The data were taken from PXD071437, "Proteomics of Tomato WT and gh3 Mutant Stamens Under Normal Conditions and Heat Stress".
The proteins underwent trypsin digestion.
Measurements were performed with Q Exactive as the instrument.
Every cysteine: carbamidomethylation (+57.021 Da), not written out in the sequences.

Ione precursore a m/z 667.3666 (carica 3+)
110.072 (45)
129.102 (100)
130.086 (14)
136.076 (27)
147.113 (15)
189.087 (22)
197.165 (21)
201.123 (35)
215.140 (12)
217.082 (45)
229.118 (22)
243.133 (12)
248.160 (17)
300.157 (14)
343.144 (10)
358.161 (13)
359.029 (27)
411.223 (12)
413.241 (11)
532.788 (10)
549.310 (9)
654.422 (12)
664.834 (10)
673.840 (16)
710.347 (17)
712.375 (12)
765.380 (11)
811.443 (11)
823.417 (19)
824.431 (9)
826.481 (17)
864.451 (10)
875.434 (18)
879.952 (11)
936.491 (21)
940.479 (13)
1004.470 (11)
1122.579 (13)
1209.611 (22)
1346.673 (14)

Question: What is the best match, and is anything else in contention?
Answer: KIIDAIHSGELLNANYTK (confidence 99%)

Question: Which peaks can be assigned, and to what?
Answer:
- 129.10: y1-18
- 110.07: immonium H
- 136.08: immonium Y
- 1209.61: y11
- 936.49: y17^2
- 823.42: y7
- 710.35: y6
- 248.16: y2
- 673.84: y12^2
- 147.11: y1
- 300.16: int(IDA)
- 130.09: y1-17
- 1346.67: y12
- 1122.58: y10
- 654.42: b6
- 411.22: y3
- 879.95: y16^2
- 413.24: int(IIDA)
- 532.79: b10^2
- 664.83: y12-18^2
Looks chimeric with: SEIEYYAM[+15.9949]LAK/2 at m/z 667.32, with b2 217.08, y5 549.31, y6 712.38, y7 875.43, y8 1004.47